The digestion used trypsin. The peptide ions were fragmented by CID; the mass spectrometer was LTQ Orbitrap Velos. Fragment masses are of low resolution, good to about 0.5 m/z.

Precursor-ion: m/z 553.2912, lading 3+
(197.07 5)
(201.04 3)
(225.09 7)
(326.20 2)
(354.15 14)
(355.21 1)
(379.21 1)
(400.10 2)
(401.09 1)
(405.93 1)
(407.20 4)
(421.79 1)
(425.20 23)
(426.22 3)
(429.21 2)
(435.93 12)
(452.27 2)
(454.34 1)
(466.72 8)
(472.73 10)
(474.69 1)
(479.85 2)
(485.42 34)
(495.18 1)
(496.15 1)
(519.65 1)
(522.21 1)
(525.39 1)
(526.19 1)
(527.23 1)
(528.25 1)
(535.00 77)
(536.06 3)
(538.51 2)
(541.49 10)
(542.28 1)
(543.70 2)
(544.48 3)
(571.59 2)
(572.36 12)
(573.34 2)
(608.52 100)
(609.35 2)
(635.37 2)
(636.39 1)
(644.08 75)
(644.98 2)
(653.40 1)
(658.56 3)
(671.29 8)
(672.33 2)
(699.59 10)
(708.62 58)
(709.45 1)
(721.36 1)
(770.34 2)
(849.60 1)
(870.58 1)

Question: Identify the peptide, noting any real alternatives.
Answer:
1. ELEAFVVAMDHLGVK (prob. 99%)

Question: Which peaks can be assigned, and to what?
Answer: 608.52 [y11(2+)], 535.00 [y10(2+)], 644.08 [y12(2+)], 708.62 [y13(2+)], 485.42 [y9(2+)], 425.20 [b4-H2O], 354.15 [b3-H2O], 435.93 [y8(2+)], 572.36 [b5-H2O], 472.73 [y13(3+)], 699.59 [y13-H2O(2+)], 671.29 [b6-H2O], 225.09 [b2-H2O], 426.22 [b4-H2O isotope], 544.48 [b10-H2O(2+)], 573.34 [b5-H2O isotope], 770.34 [b7-H2O], 672.33 [b6-H2O isotope], 355.21 [b3-H2O isotope]

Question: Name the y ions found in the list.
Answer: y8, y9, y10, y11, y12 and y13.

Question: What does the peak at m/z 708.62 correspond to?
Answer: The m/z 708.62 peak is y13(2+), meaning the last 13 residues (EAFVVAMDHLGVK), charge 2+.

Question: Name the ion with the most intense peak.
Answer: The peak at m/z 608.52 is assigned to y11(2+), which represents the last 11 residues (FVVAMDHLGVK), charge 2+.